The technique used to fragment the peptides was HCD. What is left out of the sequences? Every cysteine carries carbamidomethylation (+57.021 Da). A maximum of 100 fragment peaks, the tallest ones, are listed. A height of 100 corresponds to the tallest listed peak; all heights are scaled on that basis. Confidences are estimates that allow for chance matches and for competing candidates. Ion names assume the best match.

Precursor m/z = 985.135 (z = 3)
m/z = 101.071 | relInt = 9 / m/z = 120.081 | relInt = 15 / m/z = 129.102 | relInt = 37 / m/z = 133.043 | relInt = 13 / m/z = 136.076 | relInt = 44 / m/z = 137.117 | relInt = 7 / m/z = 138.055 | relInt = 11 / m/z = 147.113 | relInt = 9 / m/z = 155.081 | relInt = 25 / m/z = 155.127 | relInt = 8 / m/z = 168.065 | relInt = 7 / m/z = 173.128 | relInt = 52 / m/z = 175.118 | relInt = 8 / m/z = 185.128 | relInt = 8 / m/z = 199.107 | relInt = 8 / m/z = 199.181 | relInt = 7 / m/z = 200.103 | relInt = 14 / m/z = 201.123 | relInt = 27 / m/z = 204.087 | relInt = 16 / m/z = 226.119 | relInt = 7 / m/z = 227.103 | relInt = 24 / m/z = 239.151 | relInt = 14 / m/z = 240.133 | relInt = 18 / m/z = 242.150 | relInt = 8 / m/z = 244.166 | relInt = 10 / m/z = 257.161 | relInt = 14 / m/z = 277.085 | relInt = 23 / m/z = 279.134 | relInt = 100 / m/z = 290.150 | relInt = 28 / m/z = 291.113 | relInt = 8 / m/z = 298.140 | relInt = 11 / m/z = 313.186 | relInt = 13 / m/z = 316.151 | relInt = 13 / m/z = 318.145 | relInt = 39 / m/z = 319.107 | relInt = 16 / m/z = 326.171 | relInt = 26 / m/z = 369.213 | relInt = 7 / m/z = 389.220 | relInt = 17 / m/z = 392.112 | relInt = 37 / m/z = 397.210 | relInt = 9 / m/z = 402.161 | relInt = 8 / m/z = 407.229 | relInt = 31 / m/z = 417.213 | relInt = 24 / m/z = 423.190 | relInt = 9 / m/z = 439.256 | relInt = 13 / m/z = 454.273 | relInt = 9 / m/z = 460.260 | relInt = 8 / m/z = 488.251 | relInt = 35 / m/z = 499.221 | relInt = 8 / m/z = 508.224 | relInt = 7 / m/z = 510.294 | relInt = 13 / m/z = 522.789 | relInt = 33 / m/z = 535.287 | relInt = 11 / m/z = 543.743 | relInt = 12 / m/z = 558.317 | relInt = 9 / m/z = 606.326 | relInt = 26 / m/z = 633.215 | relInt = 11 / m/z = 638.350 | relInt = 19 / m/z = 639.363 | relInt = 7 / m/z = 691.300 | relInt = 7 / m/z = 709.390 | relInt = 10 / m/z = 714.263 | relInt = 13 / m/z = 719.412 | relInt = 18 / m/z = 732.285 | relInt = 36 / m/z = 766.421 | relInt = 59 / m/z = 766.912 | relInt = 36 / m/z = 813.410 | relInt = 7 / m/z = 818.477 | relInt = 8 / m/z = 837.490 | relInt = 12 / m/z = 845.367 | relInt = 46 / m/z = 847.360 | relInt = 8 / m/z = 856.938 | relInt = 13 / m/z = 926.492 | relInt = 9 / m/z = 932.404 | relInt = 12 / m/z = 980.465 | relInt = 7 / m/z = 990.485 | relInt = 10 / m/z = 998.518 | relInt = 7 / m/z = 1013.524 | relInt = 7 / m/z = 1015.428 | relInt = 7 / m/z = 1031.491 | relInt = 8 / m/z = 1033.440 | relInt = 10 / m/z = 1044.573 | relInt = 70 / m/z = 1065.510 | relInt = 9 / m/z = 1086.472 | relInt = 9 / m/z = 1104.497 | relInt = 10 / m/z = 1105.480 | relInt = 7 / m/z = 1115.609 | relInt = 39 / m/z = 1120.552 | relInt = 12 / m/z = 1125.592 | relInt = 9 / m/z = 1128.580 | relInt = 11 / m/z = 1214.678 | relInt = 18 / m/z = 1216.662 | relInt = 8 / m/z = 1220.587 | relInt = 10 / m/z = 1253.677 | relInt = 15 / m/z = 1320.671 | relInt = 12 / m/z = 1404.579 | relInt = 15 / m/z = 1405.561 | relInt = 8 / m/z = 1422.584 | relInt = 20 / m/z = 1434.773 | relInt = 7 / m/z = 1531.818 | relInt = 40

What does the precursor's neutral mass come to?
2952.383 Da [(m/z − 1.00728) × 3].

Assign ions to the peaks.
279.134 → y2+
1044.573 → y9+
766.421 → y14++
173.128 → int(LS-CO)
845.367 → b8+
136.076 → immonium Y
1531.818 → y14+
1115.609 → y10+
318.145 → int(PGY)
392.112 → b3+
732.285 → b7+
488.251 → int(PGYVA)
522.789 → y9++
407.229 → y3+
201.123 → int(LS)
606.326 → y5+
326.171 → int(PEV)
155.081 → int(PG)
227.103 → int(PE)
417.213 → int(PGYV)
277.085 → b2+
1422.584 → b14+
638.350 → int(PEVLAQ)
719.412 → y6+
1214.678 → y11+
389.220 → y3-H2O+
319.107 → int(CGT)
1404.579 → b14-H2O+
200.103 → int(AQ)
257.161 → int(QK)
133.043 → immonium C(cam)
510.294 → int(PEVLA)
313.186 → int(LAQ)
439.256 → int(PEVL)
932.404 → b9+
298.140 → int(APE)
633.215 → b6+
535.287 → y4+
1033.440 → b10+
1104.497 → b11+
397.210 → int(VAPE)
101.071 → immonium Q
1086.472 → b11-H2O+
185.128 → int(LA)
818.477 → y7+
199.107 → int(TP)
1434.773 → y13+
1015.428 → b10-H2O+

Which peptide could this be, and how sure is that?
M[Oxidation]EDPGSVLSTACGTPGYVAPEVLAQKPY [very high]

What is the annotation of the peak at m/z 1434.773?
The ion at m/z 1434.773 is y13+, corresponding to the last 13 residues (GYVAPEVLAQKPY), charge 1+.

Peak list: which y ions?
y2, y3, y4, y5, y6, y7, y9, y10, y11, y13 and y14.